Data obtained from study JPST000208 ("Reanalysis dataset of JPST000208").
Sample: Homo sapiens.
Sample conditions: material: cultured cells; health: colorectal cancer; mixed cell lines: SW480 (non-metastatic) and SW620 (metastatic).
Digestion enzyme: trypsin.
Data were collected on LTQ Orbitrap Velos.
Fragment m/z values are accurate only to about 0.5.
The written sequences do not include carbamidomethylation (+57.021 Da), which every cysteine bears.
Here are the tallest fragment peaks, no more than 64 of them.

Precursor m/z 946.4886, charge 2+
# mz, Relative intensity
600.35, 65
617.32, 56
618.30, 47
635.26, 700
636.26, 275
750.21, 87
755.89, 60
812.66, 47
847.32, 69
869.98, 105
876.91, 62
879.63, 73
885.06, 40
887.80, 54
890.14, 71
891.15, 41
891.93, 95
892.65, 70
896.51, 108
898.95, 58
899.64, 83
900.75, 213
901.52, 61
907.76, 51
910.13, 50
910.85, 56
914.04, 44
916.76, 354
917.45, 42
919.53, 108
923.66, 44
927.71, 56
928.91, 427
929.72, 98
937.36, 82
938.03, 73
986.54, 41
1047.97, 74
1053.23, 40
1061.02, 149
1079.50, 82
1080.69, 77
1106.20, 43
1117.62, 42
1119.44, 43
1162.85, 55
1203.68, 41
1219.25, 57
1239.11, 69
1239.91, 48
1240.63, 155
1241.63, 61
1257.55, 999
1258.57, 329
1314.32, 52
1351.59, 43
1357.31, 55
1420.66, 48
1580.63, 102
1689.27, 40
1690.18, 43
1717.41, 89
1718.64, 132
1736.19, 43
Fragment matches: 635.26: y4, 636.26: y4 isotope, 750.21: y5, 899.64: b7, 937.36: precursor-H2O++, 986.54: b8, 1240.63: b11-NH3, 1241.63: b11-NH3 isotope, 1257.55: b11, 1258.57: b11 isotope, 1420.66: b12, 1580.63: b13, 1718.64: y14-NH3
Rank 1: RLFQQILSGVDYCHR
How sure: 0.99
Other candidates: none close
PTMs: only the fixed ones
Chemical formula: C83H130N26O23S
Calculated monoisotopic mass: 1890.9523 Da
Bonds covered: 6 of 14
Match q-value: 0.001
From protein: 5'-AMP-activated protein kinase catalytic subunit alpha-1 (PRKAA1, Q13131)
Location: 129-143
Organism: Homo sapiens
Order taken from the database: R1-L7, G9-V10, H14-R15